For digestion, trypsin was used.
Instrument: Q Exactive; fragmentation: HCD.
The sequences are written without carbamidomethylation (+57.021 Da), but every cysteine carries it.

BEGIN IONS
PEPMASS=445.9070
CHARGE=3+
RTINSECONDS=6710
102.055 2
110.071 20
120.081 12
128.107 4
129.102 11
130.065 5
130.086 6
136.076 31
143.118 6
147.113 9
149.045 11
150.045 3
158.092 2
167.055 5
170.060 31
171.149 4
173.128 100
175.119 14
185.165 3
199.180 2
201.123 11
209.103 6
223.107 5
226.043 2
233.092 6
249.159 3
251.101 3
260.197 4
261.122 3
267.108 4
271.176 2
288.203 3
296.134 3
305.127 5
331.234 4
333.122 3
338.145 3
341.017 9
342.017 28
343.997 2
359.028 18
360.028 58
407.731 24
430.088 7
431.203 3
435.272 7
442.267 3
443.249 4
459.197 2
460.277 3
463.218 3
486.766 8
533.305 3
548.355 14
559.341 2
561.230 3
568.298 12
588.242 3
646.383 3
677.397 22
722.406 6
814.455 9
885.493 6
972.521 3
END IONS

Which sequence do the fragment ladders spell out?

The precursor ion at m/z 445.9070 carries charge 3+, so its neutral mass is 1334.699 Da.

The y-ion series, read from the C-terminus, with a start of 19.018 (water plus a proton):
y1 175.119: +156.101 = R
y2 288.203: +113.084 = L/I
y3 435.272: +147.069 = F
y4 548.355: +113.083 = L/I
y5 677.397: +129.042 = E
y6 814.455: +137.058 = H
y7 885.493: +71.038 = A
y8 972.521: +87.028 = S
Going from the last y ion to the whole peptide (MH+): 363.19 = a gap, left open

Reading, N- to C-terminus: [363.19]SAHELFLR (unresolved stretches are given as masses). Each L may be isoleucine.

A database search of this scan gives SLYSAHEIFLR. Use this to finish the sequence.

363.19: SLY, 363.179 by calculation
Its calculated mass is 1334.698 Da, and the precursor gives 1334.699.

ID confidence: 99%
Labelled peaks: {"y1": 175.119, "y2": 288.203, "y3": 435.272, "y4": 548.355, "y5": 677.397, "y6": 814.455, "y6++": 407.731, "y7": 885.493, "y7++": 443.249, "y8": 972.521, "y8++": 486.766, "y9++": 568.298, "b2": 201.123, "y1-NH3": 158.092, "y2-NH3": 271.176, "a2": 173.128, "internal AH": 209.103, "internal YS-CO": 223.107, "internal YS-H2O": 233.092, "internal YS": 251.101, "internal HE": 267.108, "internal SAH": 296.134, "internal AHE": 338.145, "internal YSAH": 459.197, "E immonium": 102.055, "H immonium": 110.071, "F immonium": 120.081, "Y immonium": 136.076}